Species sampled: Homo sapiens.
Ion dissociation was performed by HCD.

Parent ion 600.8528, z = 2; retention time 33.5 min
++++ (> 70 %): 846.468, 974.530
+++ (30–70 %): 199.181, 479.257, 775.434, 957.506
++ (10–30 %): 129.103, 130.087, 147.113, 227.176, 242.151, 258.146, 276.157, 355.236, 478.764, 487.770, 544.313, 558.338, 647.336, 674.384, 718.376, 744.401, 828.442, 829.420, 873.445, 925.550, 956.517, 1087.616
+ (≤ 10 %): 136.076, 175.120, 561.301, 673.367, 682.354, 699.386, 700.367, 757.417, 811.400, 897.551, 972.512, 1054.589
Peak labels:
m/z 147.113: y1 +K
m/z 276.157: y2 +E
m/z 561.301: y4 +RE
m/z 674.384: y5 +L
m/z 775.434: y6 +T
m/z 846.468: y7 +A
m/z 974.530: y8 +Q
m/z 487.770: y8^2
m/z 1087.616: y9 +L
m/z 544.313: y9^2
m/z 227.176: b2 +IL
m/z 355.236: b3 +Q
m/z 925.550: b8
m/z 1054.589: b9 +E
m/z 129.103: y1-H2O
m/z 130.087: y1-NH3
m/z 258.146: y2-H2O
m/z 757.417: y6-H2O
m/z 956.517: y8-H2O
m/z 957.506: y8-NH3
m/z 478.764: y8-H2O^2
m/z 479.257: y8-NH3^2
m/z 199.181: a2
m/z 897.551: a8
m/z 242.151: internal-LQ
First choice: ILQATLREEK
Est. probability: 99%
Competing matches: none found
Mods: none; Formula: C52H93N15O17; Bonds covered: 8 of 9; Protein: Aminoacyl tRNA synthase complex-interacting multifunctional protein 1 (AIMP1, Q12904); Position in protein: 37-46; Organism: Homo sapiens; Stretches of unproven order: R7-E8